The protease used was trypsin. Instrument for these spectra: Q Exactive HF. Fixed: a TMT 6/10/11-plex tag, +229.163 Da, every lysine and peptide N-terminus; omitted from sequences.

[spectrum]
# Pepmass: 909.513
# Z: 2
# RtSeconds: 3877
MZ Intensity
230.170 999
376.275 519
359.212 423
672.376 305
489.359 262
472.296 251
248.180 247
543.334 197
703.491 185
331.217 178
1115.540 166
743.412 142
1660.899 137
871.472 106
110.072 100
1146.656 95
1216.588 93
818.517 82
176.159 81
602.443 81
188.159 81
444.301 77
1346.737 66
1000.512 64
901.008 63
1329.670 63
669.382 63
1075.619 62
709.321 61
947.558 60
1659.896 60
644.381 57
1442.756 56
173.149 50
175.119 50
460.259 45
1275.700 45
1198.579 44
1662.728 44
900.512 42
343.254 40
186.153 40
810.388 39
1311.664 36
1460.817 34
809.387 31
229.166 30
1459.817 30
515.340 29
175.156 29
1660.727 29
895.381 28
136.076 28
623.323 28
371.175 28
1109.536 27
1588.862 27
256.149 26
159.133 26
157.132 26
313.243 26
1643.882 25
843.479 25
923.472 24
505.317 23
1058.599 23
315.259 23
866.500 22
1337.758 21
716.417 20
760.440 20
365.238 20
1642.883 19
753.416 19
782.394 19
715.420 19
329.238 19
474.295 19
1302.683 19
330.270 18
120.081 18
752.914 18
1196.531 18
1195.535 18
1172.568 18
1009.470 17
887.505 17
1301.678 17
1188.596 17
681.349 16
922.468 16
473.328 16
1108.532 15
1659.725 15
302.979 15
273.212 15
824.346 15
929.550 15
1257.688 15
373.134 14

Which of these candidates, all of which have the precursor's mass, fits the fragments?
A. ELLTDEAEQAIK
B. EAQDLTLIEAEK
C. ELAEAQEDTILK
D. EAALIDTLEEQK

Option C: ELAEAQEDTILK. Matches (b and y ions) = 8 for A, 5 for B, 22 for C and 4 for D.

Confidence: confident
Ions assigned:
376.275: y1
489.359: y2
602.443: y3
703.491: y4
818.517: y5
947.558: y6
1075.619: y7
1146.656: y8
1275.700: y9
1346.737: y10
1459.817: y11
359.212: b1
472.296: b2
543.334: b3
672.376: b4
743.412: b5
871.472: b6
1000.512: b7
1115.540: b8
1216.588: b9
1329.670: b10
1442.756: b11
929.550: y6-18
1058.599: y7-17
1257.688: y9-18
1198.579: b9-18
1311.664: b10-18
331.217: a1
444.301: a2
515.340: a3
644.381: a4
715.420: a5
843.479: a6
1188.596: a9
1301.678: a10
900.512: precursor-18^2
901.008: precursor-17^2
373.134: QED internal
230.170: cleaved tag
1302.683: a10 M+1
1460.817: y11 M+1